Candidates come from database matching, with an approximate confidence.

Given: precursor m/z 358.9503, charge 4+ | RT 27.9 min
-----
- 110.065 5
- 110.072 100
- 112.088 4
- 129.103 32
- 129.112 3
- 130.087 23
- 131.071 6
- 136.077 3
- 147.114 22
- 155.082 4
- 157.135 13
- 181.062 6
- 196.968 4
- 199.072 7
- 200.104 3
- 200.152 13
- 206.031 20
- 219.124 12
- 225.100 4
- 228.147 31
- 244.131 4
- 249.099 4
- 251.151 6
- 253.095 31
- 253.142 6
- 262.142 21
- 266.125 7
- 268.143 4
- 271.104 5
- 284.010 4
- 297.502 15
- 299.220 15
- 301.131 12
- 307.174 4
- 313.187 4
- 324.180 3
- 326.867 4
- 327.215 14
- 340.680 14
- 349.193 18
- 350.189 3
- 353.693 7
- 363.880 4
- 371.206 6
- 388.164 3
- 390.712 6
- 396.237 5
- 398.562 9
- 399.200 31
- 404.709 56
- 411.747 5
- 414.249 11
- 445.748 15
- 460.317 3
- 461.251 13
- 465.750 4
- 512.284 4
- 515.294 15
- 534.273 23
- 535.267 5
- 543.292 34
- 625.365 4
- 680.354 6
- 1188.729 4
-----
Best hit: RAVSEHQLLHDK, 99%
Bond coverage: 10 of 11 | Source protein: Parathyroid hormone-related protein (PTHLH, P12272) | Species: Homo sapiens | Precursor neutral mass: 1431.772 Da | Residues whose order the peaks leave open: R1-A2
Interpreted peaks: Imm-H = 110.072 | Imm-R-NH3 = 112.088 | y1-H2O = 129.103 | a1 = 129.112 | y1-NH3 = 130.087 | y1 = 147.114 | y3++ = 200.104 | a2 = 200.152 | internal HD-CO = 225.100 | b2 = 228.147 | y2-H2O = 244.131 | internal LH = 251.151 | internal HD = 253.095 | y2 = 262.142 | internal HQ = 266.125 | y7+++ = 297.502 | a3 = 299.220 | y5++ = 313.187 | b3 = 327.215 | b6++ = 340.680 | b4-H2O = 396.237 | y3 = 399.200 | b7++ = 404.709 | b4 = 414.249 | y7++ = 445.748 | b8++ = 461.251 | y4 = 512.284 | a5 = 515.294 | b5 = 543.292 | y5 = 625.365 | b6 = 680.354

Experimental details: The analysed material came from Homo sapiens. Digestion: trypsin. Peptides were fragmented with HCD.